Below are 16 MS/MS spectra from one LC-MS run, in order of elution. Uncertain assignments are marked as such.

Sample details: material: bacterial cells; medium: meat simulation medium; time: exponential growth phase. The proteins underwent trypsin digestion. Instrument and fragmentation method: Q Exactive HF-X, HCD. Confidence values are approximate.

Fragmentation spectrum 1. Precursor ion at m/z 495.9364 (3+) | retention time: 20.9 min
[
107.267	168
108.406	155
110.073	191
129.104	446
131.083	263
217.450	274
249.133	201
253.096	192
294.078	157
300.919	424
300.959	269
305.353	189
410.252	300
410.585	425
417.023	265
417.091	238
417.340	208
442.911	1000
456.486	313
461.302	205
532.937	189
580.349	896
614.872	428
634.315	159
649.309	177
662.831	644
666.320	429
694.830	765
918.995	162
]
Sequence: no reliable match

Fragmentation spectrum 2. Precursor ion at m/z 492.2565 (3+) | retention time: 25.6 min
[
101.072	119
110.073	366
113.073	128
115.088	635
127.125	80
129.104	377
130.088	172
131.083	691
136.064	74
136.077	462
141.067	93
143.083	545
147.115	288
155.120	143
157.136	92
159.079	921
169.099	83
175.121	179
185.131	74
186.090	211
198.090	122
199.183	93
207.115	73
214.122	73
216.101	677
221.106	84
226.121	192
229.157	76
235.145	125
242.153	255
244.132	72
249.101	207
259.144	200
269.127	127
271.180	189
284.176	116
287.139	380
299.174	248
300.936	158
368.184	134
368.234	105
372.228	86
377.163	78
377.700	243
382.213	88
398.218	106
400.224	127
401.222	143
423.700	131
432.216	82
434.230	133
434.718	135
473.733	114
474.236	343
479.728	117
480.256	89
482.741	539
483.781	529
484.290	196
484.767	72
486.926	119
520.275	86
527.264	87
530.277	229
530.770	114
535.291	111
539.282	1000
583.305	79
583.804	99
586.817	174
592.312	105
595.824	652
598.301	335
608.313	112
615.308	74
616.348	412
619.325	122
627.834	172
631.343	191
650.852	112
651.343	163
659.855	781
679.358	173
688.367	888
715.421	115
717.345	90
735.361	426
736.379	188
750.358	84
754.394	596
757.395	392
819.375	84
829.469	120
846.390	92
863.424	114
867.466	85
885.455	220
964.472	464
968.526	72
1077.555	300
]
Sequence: unidentified

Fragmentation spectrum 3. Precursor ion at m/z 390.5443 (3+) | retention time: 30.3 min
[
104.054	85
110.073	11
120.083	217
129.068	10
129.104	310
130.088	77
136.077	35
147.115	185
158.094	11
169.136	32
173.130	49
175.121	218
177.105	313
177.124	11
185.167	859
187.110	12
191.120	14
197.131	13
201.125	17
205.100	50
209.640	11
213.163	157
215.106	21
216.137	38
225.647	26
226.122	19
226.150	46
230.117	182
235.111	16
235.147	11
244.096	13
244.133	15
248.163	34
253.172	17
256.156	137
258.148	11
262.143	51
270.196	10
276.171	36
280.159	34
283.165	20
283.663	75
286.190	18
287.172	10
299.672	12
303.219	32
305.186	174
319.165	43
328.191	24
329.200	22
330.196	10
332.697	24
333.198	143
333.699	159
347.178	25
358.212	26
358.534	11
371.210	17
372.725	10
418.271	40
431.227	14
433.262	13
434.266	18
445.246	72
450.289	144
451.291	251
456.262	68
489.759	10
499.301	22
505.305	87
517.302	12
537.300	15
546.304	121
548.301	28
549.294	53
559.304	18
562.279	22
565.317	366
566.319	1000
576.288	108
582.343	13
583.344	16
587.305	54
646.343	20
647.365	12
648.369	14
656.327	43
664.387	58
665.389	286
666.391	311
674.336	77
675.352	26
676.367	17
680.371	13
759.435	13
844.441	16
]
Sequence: unassigned

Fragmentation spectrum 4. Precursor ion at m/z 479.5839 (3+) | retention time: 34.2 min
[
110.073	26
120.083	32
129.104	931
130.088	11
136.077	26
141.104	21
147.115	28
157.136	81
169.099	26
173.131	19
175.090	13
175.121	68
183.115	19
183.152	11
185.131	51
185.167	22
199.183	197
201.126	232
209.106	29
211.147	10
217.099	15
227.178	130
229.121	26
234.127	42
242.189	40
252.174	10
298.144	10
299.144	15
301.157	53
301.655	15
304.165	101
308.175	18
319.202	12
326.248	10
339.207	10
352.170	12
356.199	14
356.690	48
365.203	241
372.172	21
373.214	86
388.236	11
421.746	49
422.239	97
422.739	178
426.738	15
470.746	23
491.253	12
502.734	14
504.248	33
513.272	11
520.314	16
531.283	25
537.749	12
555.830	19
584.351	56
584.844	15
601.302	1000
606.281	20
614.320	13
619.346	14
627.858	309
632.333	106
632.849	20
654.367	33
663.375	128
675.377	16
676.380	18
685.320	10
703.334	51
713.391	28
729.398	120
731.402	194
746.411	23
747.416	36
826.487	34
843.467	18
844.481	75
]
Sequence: no confident match

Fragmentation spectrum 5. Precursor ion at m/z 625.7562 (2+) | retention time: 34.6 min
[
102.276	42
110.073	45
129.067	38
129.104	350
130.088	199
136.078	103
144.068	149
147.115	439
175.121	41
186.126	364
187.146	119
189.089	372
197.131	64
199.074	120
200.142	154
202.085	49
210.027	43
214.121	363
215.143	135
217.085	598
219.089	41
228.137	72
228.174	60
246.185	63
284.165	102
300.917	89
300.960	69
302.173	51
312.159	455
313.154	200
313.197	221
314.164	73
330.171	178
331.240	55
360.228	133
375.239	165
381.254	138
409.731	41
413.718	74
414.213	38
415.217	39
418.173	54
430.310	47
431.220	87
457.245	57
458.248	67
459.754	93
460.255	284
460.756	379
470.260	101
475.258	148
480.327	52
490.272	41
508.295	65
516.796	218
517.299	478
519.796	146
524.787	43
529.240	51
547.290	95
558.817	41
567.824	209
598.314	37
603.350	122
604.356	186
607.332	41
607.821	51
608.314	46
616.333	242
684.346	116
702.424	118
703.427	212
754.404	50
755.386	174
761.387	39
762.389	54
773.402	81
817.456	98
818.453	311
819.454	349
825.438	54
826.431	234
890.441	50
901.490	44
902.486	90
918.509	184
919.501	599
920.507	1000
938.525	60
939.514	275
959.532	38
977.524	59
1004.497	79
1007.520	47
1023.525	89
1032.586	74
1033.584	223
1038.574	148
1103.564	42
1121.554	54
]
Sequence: unassigned

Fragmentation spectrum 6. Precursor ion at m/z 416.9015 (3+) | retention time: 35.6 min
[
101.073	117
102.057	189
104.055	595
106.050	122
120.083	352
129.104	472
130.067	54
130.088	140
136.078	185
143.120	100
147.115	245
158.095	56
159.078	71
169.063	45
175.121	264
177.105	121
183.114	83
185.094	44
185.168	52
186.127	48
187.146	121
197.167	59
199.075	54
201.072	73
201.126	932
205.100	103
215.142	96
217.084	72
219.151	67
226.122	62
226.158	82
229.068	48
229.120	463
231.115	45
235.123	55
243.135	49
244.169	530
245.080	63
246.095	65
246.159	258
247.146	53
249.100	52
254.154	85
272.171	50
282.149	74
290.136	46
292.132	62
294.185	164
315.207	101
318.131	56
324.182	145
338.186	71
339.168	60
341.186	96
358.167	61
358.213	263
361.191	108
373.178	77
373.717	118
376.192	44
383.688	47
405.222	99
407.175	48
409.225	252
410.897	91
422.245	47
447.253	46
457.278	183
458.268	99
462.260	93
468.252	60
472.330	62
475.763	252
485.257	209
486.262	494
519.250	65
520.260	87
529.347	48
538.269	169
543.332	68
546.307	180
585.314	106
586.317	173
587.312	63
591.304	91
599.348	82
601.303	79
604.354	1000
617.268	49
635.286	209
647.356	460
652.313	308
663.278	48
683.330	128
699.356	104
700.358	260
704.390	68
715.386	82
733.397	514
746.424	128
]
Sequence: QGIGFVTENRK
How sure: highly likely
Mods: none
Formula: C54H89N17O17
Bond coverage: 6 of 10
Annotated peaks:
- a1, 101.073
- E immonium, 102.057
- F immonium, 120.083
- y1-H2O, 129.104
- y1-NH3, 130.088
- y1, 147.115
- a2, 158.095
- b2-NH3, 169.063
- b3-NH3, 282.149
- y5++, 324.182
- b4-H2O, 338.186
- b4-NH3, 339.168
- y6++, 373.717
- precursor-H2O+++, 410.897
- y7++, 447.253
- y8++, 475.763
- b5-H2O, 485.257
- y4, 546.307
- b6-NH3, 585.314
- y5, 647.356
- y6, 746.424
Apparently also in the isolation window: VEFVNPK (2+), giving b2 229.120, y2 244.169, y3 358.213, b3 376.192, y5 604.354, y6 733.397

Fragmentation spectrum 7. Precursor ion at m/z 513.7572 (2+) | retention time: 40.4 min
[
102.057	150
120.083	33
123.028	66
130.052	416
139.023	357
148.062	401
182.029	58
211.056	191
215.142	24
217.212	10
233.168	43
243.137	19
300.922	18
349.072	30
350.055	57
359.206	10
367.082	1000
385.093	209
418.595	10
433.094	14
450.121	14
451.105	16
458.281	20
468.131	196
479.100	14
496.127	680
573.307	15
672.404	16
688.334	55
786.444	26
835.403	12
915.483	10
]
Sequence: not identified

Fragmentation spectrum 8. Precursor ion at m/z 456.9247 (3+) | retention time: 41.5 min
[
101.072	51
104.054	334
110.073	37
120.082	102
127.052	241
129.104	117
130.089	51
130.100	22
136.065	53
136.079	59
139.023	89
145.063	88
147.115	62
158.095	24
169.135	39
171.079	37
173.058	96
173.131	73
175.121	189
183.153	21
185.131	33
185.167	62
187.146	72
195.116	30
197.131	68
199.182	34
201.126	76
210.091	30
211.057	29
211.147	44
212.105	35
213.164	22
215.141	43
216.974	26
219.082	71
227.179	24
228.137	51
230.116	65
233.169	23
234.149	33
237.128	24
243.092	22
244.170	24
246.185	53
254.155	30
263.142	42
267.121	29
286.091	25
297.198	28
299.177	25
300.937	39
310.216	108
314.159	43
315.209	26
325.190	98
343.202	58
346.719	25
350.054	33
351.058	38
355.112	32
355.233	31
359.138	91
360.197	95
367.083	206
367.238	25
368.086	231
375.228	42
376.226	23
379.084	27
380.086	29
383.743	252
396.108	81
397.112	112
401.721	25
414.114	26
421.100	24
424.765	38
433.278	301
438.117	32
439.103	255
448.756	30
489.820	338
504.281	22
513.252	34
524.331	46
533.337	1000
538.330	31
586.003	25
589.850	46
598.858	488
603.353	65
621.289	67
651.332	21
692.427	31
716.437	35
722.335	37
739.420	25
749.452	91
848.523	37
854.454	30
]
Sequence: not identified

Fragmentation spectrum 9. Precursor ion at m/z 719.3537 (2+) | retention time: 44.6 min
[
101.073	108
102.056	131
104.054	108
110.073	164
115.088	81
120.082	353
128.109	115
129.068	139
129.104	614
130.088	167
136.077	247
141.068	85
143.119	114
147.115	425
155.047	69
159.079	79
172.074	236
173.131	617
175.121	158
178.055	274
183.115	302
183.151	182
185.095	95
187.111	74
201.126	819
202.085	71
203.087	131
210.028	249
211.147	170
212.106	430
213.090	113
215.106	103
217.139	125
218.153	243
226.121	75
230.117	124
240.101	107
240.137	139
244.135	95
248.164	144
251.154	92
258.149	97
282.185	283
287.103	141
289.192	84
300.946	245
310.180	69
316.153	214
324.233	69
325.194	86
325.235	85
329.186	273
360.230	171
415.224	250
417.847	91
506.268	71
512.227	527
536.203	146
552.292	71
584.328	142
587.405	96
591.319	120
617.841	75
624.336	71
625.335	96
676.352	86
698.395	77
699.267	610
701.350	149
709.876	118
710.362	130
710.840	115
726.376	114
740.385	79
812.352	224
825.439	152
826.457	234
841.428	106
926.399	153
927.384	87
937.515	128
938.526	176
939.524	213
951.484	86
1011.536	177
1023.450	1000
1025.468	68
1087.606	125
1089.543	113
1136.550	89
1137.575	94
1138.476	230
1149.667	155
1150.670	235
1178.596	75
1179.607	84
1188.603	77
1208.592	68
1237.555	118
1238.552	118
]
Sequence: no confident match

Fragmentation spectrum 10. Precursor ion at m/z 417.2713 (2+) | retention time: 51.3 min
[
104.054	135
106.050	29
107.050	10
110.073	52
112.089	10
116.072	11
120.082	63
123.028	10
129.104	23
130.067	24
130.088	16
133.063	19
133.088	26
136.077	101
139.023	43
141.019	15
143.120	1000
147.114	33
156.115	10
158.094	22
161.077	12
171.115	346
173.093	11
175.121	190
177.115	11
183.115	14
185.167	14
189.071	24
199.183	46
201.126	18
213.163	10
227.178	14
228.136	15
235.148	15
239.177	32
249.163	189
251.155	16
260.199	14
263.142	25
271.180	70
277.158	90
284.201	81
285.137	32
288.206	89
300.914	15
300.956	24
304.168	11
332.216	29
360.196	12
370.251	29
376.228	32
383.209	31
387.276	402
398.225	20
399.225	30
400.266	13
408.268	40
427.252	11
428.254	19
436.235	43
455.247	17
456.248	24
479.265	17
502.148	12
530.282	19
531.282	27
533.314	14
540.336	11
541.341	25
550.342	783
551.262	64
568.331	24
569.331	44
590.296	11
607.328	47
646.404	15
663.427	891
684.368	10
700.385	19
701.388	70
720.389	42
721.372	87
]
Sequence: GILYVLR
How sure: highly likely
Mods: none
Formula: C40H68N10O9
Bond coverage: 5 of 6
Annotated peaks:
- R-NH3 immonium, 112.089
- Y immonium, 136.077
- a2, 143.120
- y1-NH3, 158.094
- b2, 171.115
- y1, 175.121
- internal VL-CO, 185.167
- internal IL-CO, 199.183
- internal VL, 213.163
- internal IL, 227.178
- internal YV-CO, 235.148
- internal LY-CO, 249.163
- internal YV, 263.142
- y2-NH3, 271.180
- internal LY, 277.158
- b3, 284.201
- y2, 288.206
- y5++, 332.216
- y3-NH3, 370.251
- internal LYV, 376.228
- y3, 387.276
- precursor-H2O++, 408.268
- y4-NH3, 533.314
- y4, 550.342
- y5-NH3, 646.404
- y5, 663.427

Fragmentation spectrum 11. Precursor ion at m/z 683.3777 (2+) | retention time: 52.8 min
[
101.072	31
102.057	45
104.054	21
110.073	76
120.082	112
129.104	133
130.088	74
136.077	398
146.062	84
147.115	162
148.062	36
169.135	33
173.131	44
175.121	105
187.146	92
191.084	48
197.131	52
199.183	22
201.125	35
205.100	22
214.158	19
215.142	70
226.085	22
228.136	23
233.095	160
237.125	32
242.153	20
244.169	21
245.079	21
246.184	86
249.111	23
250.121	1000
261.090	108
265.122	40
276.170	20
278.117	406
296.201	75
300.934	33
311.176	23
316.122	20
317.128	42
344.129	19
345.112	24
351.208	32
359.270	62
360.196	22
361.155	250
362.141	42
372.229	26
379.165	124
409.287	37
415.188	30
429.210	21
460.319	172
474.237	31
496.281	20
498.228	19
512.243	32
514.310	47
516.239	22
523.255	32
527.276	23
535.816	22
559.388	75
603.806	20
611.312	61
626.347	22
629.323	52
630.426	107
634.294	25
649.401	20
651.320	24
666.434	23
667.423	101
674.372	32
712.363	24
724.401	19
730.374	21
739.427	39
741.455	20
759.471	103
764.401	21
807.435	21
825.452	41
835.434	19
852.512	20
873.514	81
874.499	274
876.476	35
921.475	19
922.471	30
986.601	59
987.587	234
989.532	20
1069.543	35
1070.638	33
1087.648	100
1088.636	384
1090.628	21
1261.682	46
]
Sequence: none found

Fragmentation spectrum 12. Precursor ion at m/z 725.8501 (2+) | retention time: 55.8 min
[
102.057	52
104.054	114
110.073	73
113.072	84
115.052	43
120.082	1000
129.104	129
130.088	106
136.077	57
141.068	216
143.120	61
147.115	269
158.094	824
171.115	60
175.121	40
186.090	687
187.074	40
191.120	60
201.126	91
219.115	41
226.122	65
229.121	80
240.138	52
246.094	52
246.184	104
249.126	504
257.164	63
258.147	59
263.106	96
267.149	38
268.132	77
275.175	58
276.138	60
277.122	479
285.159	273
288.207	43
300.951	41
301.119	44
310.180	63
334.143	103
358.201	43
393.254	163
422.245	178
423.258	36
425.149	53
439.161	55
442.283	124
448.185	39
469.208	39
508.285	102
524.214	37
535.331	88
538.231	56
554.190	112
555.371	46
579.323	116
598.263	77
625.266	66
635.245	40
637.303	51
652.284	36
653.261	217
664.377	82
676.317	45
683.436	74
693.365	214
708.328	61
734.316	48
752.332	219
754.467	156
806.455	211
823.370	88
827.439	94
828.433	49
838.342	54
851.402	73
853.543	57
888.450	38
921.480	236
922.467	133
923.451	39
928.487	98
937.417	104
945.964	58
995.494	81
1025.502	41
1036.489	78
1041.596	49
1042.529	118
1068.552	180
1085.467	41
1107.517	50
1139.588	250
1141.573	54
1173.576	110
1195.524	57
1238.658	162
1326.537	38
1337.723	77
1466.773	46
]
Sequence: none found

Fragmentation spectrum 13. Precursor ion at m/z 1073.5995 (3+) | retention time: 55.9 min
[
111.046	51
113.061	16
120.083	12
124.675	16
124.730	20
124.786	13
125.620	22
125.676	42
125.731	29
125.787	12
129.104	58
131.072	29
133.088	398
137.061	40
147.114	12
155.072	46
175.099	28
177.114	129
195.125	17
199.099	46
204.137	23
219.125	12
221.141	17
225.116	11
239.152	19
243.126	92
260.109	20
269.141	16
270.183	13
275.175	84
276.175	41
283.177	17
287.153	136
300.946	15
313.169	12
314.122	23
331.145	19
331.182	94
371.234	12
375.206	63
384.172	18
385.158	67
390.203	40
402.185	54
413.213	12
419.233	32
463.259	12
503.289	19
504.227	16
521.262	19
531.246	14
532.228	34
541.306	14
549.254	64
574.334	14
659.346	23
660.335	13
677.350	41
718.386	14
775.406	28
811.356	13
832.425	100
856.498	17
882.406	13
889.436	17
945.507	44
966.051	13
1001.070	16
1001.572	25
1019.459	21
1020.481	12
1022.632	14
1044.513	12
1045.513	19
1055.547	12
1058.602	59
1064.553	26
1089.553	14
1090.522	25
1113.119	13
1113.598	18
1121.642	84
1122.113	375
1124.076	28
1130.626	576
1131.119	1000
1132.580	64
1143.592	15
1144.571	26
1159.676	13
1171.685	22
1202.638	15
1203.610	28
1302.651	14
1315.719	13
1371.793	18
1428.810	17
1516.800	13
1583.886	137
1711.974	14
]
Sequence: unassigned

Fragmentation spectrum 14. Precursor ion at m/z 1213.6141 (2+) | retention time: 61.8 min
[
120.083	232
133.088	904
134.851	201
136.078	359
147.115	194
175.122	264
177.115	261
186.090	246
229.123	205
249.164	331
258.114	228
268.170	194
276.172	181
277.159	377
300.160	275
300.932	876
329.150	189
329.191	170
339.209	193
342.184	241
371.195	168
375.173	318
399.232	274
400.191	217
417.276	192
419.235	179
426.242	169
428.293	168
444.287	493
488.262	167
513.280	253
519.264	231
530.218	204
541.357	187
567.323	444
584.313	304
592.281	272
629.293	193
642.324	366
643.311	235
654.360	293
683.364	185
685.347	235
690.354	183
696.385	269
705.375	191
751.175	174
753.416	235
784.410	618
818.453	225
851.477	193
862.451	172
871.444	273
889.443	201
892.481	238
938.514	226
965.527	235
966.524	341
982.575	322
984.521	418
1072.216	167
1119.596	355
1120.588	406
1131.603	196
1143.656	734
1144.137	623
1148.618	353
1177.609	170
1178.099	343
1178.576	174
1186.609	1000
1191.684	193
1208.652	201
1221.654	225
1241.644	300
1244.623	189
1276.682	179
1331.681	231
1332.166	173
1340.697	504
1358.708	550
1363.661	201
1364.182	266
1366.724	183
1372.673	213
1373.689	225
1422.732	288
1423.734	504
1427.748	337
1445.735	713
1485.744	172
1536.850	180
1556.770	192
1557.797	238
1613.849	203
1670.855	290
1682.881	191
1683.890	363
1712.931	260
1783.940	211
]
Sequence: not identified

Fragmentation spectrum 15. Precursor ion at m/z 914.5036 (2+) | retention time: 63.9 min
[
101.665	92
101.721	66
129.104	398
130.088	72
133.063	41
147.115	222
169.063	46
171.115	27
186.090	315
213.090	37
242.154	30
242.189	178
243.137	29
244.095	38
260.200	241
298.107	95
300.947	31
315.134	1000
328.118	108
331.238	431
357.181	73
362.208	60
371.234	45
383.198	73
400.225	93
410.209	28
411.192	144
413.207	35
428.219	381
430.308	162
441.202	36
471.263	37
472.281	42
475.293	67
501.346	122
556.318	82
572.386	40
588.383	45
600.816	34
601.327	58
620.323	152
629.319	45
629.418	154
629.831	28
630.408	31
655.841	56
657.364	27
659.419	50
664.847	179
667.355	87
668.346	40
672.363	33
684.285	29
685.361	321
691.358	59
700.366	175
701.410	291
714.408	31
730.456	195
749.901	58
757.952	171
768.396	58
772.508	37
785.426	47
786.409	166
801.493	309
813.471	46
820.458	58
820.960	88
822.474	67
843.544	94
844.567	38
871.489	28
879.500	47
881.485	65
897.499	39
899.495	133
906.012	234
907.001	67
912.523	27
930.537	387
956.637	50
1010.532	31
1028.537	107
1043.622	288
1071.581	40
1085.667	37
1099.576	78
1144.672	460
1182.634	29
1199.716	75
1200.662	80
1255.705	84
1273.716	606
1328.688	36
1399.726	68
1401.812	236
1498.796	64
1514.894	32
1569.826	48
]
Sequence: TSPDDINEIALAIINTK
How sure: highly likely
Mods: none
Formula: C79H134N20O29
Bond coverage: 12 of 16
Annotated peaks:
- y1-H2O, 129.104
- y1-NH3, 130.088
- y1, 147.115
- y3, 362.208
- y4, 475.293
- y5, 588.383
- y6, 659.419
- y13++, 714.408
- y7, 772.508
- y15++, 820.458
- y15++ 13C, 820.960
- y8, 843.544
- y9, 956.637
- y10, 1085.667
- y11, 1199.716

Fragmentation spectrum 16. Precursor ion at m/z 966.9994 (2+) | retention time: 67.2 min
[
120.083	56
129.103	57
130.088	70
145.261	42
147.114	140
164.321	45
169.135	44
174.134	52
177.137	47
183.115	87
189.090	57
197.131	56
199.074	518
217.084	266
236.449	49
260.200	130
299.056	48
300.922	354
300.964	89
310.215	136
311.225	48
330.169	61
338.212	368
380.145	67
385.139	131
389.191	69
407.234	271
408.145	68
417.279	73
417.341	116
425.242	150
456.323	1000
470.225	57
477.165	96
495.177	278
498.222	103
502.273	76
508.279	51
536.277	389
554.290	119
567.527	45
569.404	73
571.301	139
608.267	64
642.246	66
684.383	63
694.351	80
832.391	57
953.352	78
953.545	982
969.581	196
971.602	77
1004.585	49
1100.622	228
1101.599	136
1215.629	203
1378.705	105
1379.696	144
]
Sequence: no peptide assigned